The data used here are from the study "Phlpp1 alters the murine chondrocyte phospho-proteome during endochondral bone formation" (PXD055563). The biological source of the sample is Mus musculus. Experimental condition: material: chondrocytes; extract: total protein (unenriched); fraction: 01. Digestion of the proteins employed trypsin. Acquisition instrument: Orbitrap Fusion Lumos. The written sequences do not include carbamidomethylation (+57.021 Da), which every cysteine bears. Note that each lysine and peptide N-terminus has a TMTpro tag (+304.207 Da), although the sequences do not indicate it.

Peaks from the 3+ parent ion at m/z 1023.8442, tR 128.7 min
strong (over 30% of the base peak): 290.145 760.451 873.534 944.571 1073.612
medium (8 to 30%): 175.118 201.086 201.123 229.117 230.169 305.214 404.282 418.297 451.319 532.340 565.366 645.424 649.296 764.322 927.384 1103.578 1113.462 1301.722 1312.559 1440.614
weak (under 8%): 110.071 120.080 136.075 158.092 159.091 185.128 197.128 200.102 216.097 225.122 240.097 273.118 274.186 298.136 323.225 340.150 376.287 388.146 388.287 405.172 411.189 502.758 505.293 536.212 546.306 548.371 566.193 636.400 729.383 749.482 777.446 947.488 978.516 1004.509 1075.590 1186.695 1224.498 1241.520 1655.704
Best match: VQLDLAEIDLSQGAAQWYDLMDDR
Posterior probability: 99%
Modified residues: only the fixed ones | Molecular formula: C128[13C]7H210N32[15N]2O45S | Error: +0.7 ppm | Bond coverage: 21 of 23 | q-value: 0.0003 | Species: Mus musculus
Peak annotations: 760.451 [b4], 873.534 [b5], 944.571 [b6], 290.145 [y2], 1073.612 [b7], 532.340 [b2], 404.282 [b1], 649.296 [y5], 175.118 [y1], 1113.462 [y8], 1440.614 [y12], 305.214 [whole tag], 1301.722 [b9], 1312.559 [y10], 229.117 [internal LD], 927.384 [y7], 764.322 [y6], 645.424 [b3], 201.086 [internal AE], 201.123 [internal LS], 136.075 [imm(Y)], 536.212 [y4], 1655.704 [y14], 405.172 [y3], 1241.520 [y9], 1186.695 [b8], 159.091 [imm(W)], 216.097 [internal SQ], 1224.498 [y9-NH3], 273.118 [y2-NH3], 200.102 [internal AQ], 158.092 [y1-NH3], 376.287 [a1], 388.146 [y3-NH3], 185.128 [internal LA]